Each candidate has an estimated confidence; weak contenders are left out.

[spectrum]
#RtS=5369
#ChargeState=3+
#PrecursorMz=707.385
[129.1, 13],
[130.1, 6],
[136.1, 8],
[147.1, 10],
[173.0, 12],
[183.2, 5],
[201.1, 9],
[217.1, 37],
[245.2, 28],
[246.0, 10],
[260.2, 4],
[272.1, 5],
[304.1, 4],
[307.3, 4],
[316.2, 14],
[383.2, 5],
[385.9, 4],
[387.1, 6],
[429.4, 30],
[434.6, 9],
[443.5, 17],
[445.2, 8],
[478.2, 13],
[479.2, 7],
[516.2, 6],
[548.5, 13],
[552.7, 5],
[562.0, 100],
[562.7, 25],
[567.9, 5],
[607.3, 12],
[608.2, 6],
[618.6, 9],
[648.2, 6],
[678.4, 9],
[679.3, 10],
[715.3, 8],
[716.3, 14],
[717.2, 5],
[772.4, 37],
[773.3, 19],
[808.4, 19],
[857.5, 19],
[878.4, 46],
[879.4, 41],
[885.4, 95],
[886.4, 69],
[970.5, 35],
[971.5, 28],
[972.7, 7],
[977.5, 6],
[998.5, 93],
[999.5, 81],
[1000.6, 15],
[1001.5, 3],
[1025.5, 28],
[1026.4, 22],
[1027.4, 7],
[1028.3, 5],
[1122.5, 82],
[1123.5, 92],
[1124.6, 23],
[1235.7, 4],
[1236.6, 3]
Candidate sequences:
#1 SLGRTAEGLLPFAEAEAFLK - confident, 99%
Monoisotopic mass: 2119.1314 Da
Intensity explained: 54%
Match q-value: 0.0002
Protein match: MAP7 domain-containing protein 1 (Map7d1, A2AJI0)
Protein positions: 814-833
Observed mass: 2119.133 Da
Matched peaks:
147.1  y1
260.2  y2
478.2  y4
607.3  y5
304.1  y5²⁺
678.4  y6
878.4  y8
1025.5  y9
1122.5  y10
562.0  y10²⁺
1235.7  y11
618.6  y11²⁺
201.1  b2
715.3  b7
772.4  b8
885.4  b9
443.5  b9²⁺
998.5  b10
548.5  b11²⁺
857.5  b17²⁺
129.1  y1-H2O
173.0  a2
773.3  b8+i
886.4  b9+i
1026.4  y9+i
1236.6  y11+i

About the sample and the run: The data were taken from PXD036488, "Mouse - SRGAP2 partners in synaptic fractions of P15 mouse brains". Species sampled: Mus musculus. Experimental condition: strain: Swiss; material: brain synaptic membrane fraction; time: postnatal day 15; extract: co-immunoprecipitation, on-bead tryptic digest. Digestion enzyme: trypsin. Data were collected with HCD fragmentation on Orbitrap Fusion. Fragment m/z values are accurate only to about 0.5.